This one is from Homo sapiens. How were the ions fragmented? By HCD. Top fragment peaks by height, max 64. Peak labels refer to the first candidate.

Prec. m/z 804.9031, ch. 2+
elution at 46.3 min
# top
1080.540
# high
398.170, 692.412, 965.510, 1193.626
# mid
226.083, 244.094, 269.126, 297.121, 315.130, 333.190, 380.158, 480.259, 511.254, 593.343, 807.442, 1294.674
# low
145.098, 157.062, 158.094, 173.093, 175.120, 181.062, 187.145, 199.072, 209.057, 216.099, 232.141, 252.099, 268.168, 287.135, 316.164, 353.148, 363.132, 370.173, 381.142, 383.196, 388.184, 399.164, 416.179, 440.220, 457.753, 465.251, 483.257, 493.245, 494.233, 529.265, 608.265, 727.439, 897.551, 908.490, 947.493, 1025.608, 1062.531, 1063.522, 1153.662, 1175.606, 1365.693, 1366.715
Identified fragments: 145.098 -> internal-AT-CO, 158.094 -> y1-NH3, 173.093 -> internal-AT, 175.120 -> y1, 216.099 -> a2, 226.083 -> b2-H2O, 232.141 -> y2, 244.094 -> b2, 287.135 -> a3, 297.121 -> b3-H2O, 315.130 -> b3, 316.164 -> y3-NH3, 333.190 -> y3, 388.184 -> a4, 398.170 -> b4-H2O, 416.179 -> b4, 480.259 -> y4, 483.257 -> y9^2+, 511.254 -> b5-H2O, 529.265 -> b5, 593.343 -> y5, 692.412 -> y6, 807.442 -> y7, 908.490 -> y8, 947.493 -> y9-H2O, 965.510 -> y9, 1062.531 -> y10-H2O, 1080.540 -> y10, 1175.606 -> y11-H2O, 1193.626 -> y11, 1294.674 -> y12
Top candidate: ENATLDGTDVLFTGR - confident, 99%
PTMs: none
Molecular formula: C68H109N19O26
Mass error: +7.8 ppm
Bond coverage: 13 of 14
Measured neutral mass: 1607.792 Da
Order taken from the database: E1-N2